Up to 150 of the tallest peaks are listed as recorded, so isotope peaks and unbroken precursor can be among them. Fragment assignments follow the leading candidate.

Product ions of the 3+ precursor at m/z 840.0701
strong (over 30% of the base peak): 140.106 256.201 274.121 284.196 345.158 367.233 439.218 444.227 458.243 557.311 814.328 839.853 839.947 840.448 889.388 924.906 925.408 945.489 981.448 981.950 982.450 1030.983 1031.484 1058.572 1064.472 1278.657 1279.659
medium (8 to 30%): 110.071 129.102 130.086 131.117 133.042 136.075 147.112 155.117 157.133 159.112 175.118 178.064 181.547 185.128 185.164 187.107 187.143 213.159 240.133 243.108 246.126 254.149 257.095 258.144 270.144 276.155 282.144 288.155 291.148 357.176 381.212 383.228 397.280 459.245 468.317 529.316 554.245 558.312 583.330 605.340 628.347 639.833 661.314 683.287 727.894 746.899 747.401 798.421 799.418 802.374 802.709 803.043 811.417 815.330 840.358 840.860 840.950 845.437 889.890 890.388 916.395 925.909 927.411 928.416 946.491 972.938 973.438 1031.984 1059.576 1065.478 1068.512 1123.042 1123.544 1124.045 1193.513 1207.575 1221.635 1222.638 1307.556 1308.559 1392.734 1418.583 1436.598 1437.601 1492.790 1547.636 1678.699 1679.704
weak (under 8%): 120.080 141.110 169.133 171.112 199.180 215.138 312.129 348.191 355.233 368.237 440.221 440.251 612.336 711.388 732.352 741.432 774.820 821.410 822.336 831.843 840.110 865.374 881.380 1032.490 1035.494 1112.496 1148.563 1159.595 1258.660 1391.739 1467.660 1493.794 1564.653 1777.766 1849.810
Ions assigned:
* 147.112 = y(1)
* 276.155 = y(2)
* 439.218 = y(3)
* 554.245 = y(4)
* 683.287 = y(5)
* 814.328 = y(6)
* 927.411 = y(7)
* 1064.472 = y(8)
* 1193.513 = y(9)
* 1307.556 = y(10)
* 1436.598 = y(11)
* 1564.653 = y(12)
* 1678.699 = y(13)
* 1777.766 = y(14)
* 889.388 = y(14)++
* 924.906 = y(15)++
* 981.448 = y(16)++
* 1030.983 = y(17)++
* 1123.042 = y(18)++
* 802.374 = y(19)+++
* 274.121 = b(2)
* 458.243 = b(3)
* 557.311 = b(4)
* 741.432 = b(6)
* 129.102 = y(1)-H2O
* 130.086 = y(1)-NH3
* 258.144 = y(2)-H2O
* 1418.583 = y(11)-H2O
* 1547.636 = y(12)-NH3
* 916.395 = y(15)-NH3++
* 972.938 = y(16)-NH3++
* 246.126 = a(2)
* 529.316 = a(4)
* 157.133 = int(LA-CO)
* 171.112 = int(AV)
* 185.128 = int(LA)
* 185.164 = int(VL-CO)
* 213.159 = int(VL)
* 243.108 = int(NQ)
* 256.201 = int(K[Propionyl]V-CO)
* 284.196 = int(K[Propionyl]V)
* 345.158 = int(C[Carbamidomethyl]K[Propionyl])
* 397.280 = int(K[Propionyl]VL)
* 444.227 = int(C[Carbamidomethyl]K[Propionyl]V)
* 468.317 = int(K[Propionyl]VLA)
* 110.071 = imm. H
* 133.042 = imm. C(cam)
* 136.075 = imm. Y
* 440.221 = y(3) 13C
* 459.245 = b(3) 13C
* 558.312 = b(4) 13C
* 802.709 = y(19)+++ 13C
* 803.043 = y(19)+++ 13C2
* 815.330 = y(6) 13C
* 889.890 = y(14)++ 13C
* 890.388 = y(14)++ 13C2
* 925.408 = y(15)++ 13C
* 925.909 = y(15)++ 13C2
* 928.416 = y(7) 13C
* 973.438 = y(16)-NH3++ 13C
* 981.950 = y(16)++ 13C
* 982.450 = y(16)++ 13C2
* 1031.484 = y(17)++ 13C
* 1031.984 = y(17)++ 13C2
* 1032.490 = y(17)++ 13C3
* 1065.478 = y(8) 13C
* 1123.544 = y(18)++ 13C
* 1124.045 = y(18)++ 13C2
* 1308.559 = y(10) 13C
* 1437.601 = y(11) 13C
* 1679.704 = y(13) 13C
Peptide: IC[Carbamidomethyl]K[Propionyl]VLAVNQENEHLMEDYEK (very likely)
Molecular formula: C108H172N28O37S2 | Share of listed intensity explained: 57% | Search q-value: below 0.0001 | Source protein: Alpha-actinin-4 (ACTN4, O43707) | Protein positions: 281-300 | Neutral mass: 2517.188 Da | Order not shown by the fragments: none

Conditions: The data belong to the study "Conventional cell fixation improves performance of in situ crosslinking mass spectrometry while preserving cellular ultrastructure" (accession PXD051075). Species listed for the study: Escherichia coli and Homo sapiens. Sample conditions: strain: A549; material: cells; treatment: 4% formaldehyde fixation; dose: 1 mM labeling reagent; time: 30 min labeling; medium: Ham's F-12K with 10% FBS. The protein sample was treated with trypsin for digestion. Acquisition details: instrument Orbitrap Eclipse, fragmentation HCD.